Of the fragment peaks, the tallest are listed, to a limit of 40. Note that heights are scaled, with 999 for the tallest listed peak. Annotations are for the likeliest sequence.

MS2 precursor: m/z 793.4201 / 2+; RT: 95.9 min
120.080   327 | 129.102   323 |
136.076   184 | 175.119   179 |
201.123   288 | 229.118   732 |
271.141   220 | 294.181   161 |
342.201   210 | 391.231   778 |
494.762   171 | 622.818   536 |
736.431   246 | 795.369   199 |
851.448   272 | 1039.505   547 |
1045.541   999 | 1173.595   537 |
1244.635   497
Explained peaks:
175.119  y1 +R
736.431  y6
851.448  y7 +D
494.762  y8 2+ +H
1045.541  y9 +G
1173.595  y10 +Q
1244.635  y11 +A
622.818  y11 2+
229.118  b2 +DL
342.201  b3 +I
201.123  a2
120.080  imm F
Possible identities:
- DLIAQGHDVTLFTR (prob. 0.99)
Modifications: none; Elemental formula: C70H112N20O22; Monoisotopic mass: 1584.8260 Da; Mass error: -0.2 ppm; Intensity explained: 67%; Backbone bonds with an ion: 8 of 13; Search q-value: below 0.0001; Protein match: 38 kDa ribosome-associated protein (Rap38, Q6Y682); Protein positions: 77-90; Measured neutral mass: 1584.826 Da; Residues the ladder does not order: D1-L2, V9-T13

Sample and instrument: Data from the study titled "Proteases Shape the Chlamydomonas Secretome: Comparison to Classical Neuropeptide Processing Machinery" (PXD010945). This sample is of Chlamydomonas reinhardtii origin. Experimental condition: material: soluble secretome of mating gametes; extract: SDS-PAGE gel slice, tryptic digest. Cleaved with trypsin. Measured on Orbitrap Fusion.